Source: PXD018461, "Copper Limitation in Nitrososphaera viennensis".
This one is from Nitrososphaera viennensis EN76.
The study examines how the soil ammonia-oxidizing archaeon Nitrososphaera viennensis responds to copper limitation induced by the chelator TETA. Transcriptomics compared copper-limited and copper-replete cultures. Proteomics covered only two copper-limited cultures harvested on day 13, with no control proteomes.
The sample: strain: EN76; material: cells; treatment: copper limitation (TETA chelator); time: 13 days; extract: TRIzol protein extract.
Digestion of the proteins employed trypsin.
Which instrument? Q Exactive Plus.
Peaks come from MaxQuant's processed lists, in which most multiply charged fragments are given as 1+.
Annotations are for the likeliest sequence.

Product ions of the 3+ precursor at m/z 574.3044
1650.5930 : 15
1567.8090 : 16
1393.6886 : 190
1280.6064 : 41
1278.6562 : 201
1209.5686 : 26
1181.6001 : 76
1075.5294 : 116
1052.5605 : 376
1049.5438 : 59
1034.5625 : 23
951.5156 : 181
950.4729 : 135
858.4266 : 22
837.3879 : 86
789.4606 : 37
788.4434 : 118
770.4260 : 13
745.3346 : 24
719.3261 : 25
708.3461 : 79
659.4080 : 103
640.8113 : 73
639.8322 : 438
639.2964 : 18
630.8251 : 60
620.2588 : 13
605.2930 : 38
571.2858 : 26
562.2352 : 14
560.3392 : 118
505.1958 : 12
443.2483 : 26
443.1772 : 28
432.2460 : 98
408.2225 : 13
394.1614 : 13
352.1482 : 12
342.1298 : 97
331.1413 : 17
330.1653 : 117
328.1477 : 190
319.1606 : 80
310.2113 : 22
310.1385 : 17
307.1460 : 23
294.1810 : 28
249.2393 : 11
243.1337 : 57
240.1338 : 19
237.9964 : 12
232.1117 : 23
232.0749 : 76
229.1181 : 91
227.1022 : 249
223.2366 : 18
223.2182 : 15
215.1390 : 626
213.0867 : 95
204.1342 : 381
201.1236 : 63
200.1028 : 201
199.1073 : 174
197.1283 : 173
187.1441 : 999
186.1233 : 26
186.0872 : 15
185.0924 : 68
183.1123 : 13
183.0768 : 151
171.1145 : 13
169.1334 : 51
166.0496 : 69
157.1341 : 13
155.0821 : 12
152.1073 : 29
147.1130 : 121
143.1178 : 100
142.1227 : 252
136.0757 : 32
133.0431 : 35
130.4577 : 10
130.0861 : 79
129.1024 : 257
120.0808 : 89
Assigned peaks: 187.1441 (a2), 215.1390 (b2), 639.8322 (y11++), 204.1342 (y2), 1052.5605 (y9), 129.1024 (y1-H2O), 227.1022 (int. PE), 1278.6562 (y11), 328.1477 (int. PET), 1393.6886 (y12), 951.5156 (y8), 199.1073 (int. PE-CO), 197.1283 (b2-H2O), 147.1130 (y1), 560.3392 (y5), 788.4434 (y7), 330.1653 (int. TID), 659.4080 (y6), 432.2460 (y4), 342.1298 (int. DPE), 213.0867 (int. DP), 229.1181 (int. ID), 319.1606 (y3), 130.0861 (y1-NH3), 1181.6001 (y10), 185.0924 (int. DP-CO), 201.1236 (int. ID-CO), 630.8251 (y11-H2O++), 136.0757 (imm(Y)), 443.1772 (int. DPET), 186.1233 (y2-H2O), 443.2483 (b4), 719.3261 (int. PETYEV), 310.2113 (b3-H2O), 310.1385 (int. PET-H2O), 394.1614 (int. ETY), 620.2588 (int. PETYE)
Possible identities:
1) ITIDPETYEVKLDGK 0.99
Theoretical neutral mass: 1719.8931 Da | Precursor mass error: -1.0 ppm | Protein: Urease subunit alpha (ureC1, A0A060HK93) | Observed mass: 1719.891 Da | Order not fixed by the main ion series: I1-T2